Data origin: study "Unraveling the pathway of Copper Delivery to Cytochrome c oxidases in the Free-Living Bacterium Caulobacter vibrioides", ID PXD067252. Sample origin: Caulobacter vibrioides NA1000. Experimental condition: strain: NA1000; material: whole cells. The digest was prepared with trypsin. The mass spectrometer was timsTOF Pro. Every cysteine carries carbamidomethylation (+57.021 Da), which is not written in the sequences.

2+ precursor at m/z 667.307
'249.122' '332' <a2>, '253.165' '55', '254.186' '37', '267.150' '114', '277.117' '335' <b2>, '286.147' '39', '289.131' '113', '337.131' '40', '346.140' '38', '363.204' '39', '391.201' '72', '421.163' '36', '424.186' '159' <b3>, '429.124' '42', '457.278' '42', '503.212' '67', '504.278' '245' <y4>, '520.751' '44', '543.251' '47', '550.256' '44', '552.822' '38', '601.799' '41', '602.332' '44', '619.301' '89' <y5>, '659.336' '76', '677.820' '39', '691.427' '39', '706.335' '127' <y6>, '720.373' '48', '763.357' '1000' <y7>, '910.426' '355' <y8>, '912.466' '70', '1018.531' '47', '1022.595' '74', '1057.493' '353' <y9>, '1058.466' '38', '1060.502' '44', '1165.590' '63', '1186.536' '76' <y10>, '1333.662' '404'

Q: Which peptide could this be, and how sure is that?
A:
#1 FEFFGSDLSER, 99%

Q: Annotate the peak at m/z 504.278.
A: m/z 504.278 is due to y4, that is, the last 4 residues (LSER), charge 1+.